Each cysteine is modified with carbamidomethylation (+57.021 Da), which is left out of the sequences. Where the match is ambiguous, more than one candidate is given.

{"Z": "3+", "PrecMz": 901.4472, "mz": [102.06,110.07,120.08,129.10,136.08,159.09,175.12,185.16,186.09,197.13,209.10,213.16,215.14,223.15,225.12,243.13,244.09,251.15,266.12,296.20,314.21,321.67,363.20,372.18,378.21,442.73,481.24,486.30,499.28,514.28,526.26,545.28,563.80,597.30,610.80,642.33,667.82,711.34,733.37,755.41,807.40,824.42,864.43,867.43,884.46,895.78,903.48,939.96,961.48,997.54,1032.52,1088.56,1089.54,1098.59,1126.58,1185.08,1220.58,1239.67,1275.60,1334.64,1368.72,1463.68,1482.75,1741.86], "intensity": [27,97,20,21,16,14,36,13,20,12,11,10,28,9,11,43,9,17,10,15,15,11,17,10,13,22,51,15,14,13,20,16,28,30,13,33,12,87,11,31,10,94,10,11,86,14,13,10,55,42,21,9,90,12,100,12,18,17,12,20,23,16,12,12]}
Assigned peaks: 175.12 -> y1 +R | 363.20 -> y3 +TS | 526.26 -> y4 +Y | 597.30 -> y5 +A | 711.34 -> y6 +N | 824.42 -> y7 +L | 961.48 -> y8 +H | 481.24 -> y8++ | 1032.52 -> y9 +A | 1089.54 -> y10 +G | 545.28 -> y10++ | 1220.58 -> y11 +M | 610.80 -> y11++ | 1334.64 -> y12 +N | 667.82 -> y12++ | 1463.68 -> y13 +E | 514.28 -> b4 | 642.33 -> b5 +Q | 321.67 -> b5++ | 755.41 -> b6 +L | 378.21 -> b6++ | 884.46 -> b7 +E | 442.73 -> b7++ | 997.54 -> b8 +L | 499.28 -> b8++ | 1126.58 -> b9 +E | 563.80 -> b9++ | 1239.67 -> b10 +I | 1368.72 -> b11 +E | 1482.75 -> b12 +N | 807.40 -> b13++ +M | 1741.86 -> b15 +GA | 939.96 -> b16++ +H | 867.43 -> b7-NH3 | 733.37 -> b12-NH3++ | 1098.59 -> a9 | 895.78 -> precursor-NH3+++ | 186.09 -> internal NA | 209.10 -> internal AH | 215.14 -> internal LE-CO | 223.15 -> internal HL-CO | 225.12 -> internal LE-H2O | 243.13 -> internal LE | 244.09 -> internal EN | 251.15 -> internal HL | 266.12 -> internal GAH | 372.18 -> internal ELE | 102.06 -> imm E | 110.07 -> imm H | 136.08 -> imm Y
Candidate peptides:
1) RTQQQLELEIENMGAHLNAYTSR: 0.99
Modified residues: none; Elemental formula: C113H184N36O39S; Calculated monoisotopic mass: 2701.3242 Da; Share of listed intensity explained: 88%; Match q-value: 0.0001; Protein match: Mitochondrial-processing peptidase subunit beta (pep, P11913); Protein's organism: Neurospora crassa; Measured neutral mass: 2701.320 Da; Stretches of unproven order: R1-Q4, T21-S22

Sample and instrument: Taxonomy: Neurospora crassa. Recorded for this sample: strain: FGSC 2489; genotype: wild type; medium: Vogel's salts, pre-grown on 2% sucrose; treatment: glucomannodextrins; dose: 2 mM; time: 2 minute. The digest was prepared with trypsin. The instrument used was Q Exactive.